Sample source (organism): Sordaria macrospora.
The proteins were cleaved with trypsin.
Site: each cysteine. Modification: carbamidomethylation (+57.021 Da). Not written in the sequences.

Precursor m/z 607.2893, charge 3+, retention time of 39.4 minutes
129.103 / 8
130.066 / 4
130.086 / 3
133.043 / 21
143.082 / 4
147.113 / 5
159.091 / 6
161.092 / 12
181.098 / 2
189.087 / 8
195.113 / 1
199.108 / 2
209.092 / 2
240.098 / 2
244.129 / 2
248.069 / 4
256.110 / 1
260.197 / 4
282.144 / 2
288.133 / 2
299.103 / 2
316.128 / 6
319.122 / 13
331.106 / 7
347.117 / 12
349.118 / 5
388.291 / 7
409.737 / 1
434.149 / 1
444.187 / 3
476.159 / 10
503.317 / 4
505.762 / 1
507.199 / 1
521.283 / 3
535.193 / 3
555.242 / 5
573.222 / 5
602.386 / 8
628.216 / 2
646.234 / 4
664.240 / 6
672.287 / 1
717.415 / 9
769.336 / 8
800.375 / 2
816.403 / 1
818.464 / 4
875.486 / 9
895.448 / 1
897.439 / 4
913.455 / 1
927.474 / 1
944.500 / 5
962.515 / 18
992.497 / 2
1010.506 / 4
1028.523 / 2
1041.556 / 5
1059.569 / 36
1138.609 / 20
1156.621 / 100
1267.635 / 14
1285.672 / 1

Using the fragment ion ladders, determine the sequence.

The precursor m/z of 607.2893 at charge 3+ translates to a neutral mass of 1818.846 Da.

The y ions, taken from the C-terminus, build up from water plus a proton (19.018):
y1 147.113: +128.095 = K
y2 260.197: +113.084 = L/I
y3 388.291: +128.094 = K
y4 503.317: +115.026 = D
y5 602.386: +99.069 = V
y6 717.415: +115.029 = D
y7 818.464: +101.049 = T
y8 875.486: +57.022 = G
y9 962.515: +87.029 = S
y10 1059.569: +97.054 = P
y11 1156.621: +97.052 = P
y12 1285.672: +129.051 = E
From the last y ion to the intact peptide (MH+): 534.18 = an unread stretch

The b series is read from the N-terminus and starts from a proton (1.007):
b2 189.087: +188.080 = a gap consistent with G + M, or S + T
b3 349.118: +160.031 = C(+57.02)
b4 535.193: +186.075 = W
b5 664.240: +129.047 = E

That gives (188.080 Da)CWEPPSGTDVDKLK; these steps do not settle the rest. L stands for leucine or isoleucine, which have the same mass.

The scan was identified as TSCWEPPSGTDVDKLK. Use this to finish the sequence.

The gap of 188.080 is TS, calculated 188.080.
Its calculated mass is 1818.846 Da, and the precursor gives 1818.846.

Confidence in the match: 0.99
Fragment ions:
129.10  y1-H2O
130.09  y1-NH3
133.04  imm C(cam)
147.11  y1
159.09  imm W
161.09  a2
189.09  b2
195.11  int(PP)
244.13  int(DK)
248.07  int(SC)
260.20  y2
282.14  int(PPS)
288.13  int(WE-CO)
316.13  int(WE)
319.12  int(CW-CO)
331.11  b3-H2O
347.12  int(CW)
349.12  b3
388.29  y3
409.74  y7++
434.15  int(SCW)
476.16  int(CWE)
503.32  y4
507.20  a4
521.28  y10-H2O++
535.19  b4
555.24  int(PPSGTD)
602.39  y5
646.23  b5-H2O
664.24  b5
717.42  y6
818.46  y7
875.49  y8
944.50  y9-H2O
962.52  y9
1041.56  y10-H2O
1059.57  y10
1138.61  y11-H2O
1156.62  y11
1285.67  y12